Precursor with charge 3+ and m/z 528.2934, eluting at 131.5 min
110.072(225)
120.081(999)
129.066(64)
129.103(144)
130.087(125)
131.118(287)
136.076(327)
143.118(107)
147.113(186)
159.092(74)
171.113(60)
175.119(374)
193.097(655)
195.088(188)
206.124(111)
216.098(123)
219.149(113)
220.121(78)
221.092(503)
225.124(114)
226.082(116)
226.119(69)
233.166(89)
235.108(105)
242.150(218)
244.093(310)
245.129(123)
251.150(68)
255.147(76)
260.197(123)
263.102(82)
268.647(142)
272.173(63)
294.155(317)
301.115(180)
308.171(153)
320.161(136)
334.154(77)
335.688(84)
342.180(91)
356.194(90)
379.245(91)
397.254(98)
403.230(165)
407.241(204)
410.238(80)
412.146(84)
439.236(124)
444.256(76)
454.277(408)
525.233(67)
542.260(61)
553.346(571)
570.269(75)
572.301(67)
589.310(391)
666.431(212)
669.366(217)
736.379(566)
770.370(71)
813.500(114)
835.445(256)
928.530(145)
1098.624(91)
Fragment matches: y(1) = 147.113, y(2) = 260.197, y(3) = 397.254, y(4) = 454.277, y(5) = 553.346, y(6) = 666.431, y(7) = 813.500, y(8) = 928.530, y(10) = 1098.624, b(2) = 242.150, b(3) = 356.194, b(5) = 542.260, b(7) = 770.370, y(1)-H2O = 129.103, y(1)-NH3 = 130.087, y(3)-H2O = 379.245, b(2)-NH3 = 225.124, b(5)-NH3 = 525.233, int(VGH) = 294.155, int(NEG) = 301.115, int(GHI) = 308.171, int(LVGH) = 407.241, immonium H = 110.072, immonium F = 120.081
Proposed sequence: LQNEGIDFLVGHIK [0.99]
Mods: none
Elemental formula: C72H115N19O21
Theoretical neutral mass: 1581.8515 Da
Mass error: +4.3 ppm
Protein: BTB domain-containing protein (btb-9, O16746)
Location: 57-70
Protein's organism: Caenorhabditis elegans
Measured neutral mass: 1581.858 Da
Residues the ladder does not order: L1-Q2

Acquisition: Species in the dataset: Caenorhabditis elegans and Homo sapiens. The digesting enzyme was trypsin. Instrument: Q Exactive HF; fragmentation: HCD.